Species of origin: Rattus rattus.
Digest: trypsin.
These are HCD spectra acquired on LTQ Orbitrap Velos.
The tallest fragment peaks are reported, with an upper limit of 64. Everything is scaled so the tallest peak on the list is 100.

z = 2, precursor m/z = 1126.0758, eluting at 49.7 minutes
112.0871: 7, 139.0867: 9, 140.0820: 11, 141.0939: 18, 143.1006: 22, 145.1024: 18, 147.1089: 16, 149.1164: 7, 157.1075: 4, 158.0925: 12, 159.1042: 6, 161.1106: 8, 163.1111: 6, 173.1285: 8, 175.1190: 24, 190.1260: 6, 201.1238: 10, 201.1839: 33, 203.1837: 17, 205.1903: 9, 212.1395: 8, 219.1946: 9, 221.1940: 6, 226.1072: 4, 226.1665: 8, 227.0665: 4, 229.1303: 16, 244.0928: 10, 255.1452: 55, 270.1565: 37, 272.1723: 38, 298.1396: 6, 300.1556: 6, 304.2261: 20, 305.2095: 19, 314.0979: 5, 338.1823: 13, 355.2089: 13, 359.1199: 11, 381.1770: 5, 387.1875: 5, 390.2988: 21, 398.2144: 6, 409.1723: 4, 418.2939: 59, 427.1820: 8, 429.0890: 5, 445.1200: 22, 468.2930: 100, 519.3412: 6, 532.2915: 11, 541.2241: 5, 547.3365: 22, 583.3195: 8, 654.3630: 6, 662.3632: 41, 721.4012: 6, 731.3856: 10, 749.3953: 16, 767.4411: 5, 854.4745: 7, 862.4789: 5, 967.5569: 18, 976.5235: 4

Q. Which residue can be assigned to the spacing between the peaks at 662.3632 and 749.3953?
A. The interval measures 87.0321 and matches serine (S), residue mass 87.0320.

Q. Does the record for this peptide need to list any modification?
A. Yes, specifically an iTRAQ 8-plex tag on the N-terminus and oxidation on M15.

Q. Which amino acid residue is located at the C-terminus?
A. Arginine, symbol R.

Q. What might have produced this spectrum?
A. (+304.21)-IEDSINEDLSLADLM(+15.99)PR
Confidence in the match: 99%

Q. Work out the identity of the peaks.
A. 175.1190 is y1; 272.1723 is y2; 532.2915 is y4; 418.2939 is b1; 547.3365 is b2; 662.3632 is b3; 749.3953 is b4; 862.4789 is b5; 976.5235 is b6; 157.1075 is y1-H2O; 158.0925 is y1-NH3; 255.1452 is y2-NH3; 355.2089 is y3-CH4SO; 468.2930 is y4-CH4SO; 583.3195 is y5-CH4SO; 654.3630 is y6-CH4SO; 767.4411 is y7-CH4SO; 854.4745 is y8-CH4SO; 967.5569 is y9-CH4SO; 731.3856 is b4-H2O; 390.2988 is a1; 519.3412 is a2; 721.4012 is a4; 300.1556 is internal LAD; 359.1199 is internal NED; 387.1875 is internal SLAD; 112.0871 is Imm-R-NH3; 305.2095 is whole tag

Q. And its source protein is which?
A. Exosome RNA helicase MTR4 (Mtrex, A0A8I5ZXU0, Rattus norvegicus), residues 82 to 98.

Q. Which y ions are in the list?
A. y1, y2 and y4.

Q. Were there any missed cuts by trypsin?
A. No.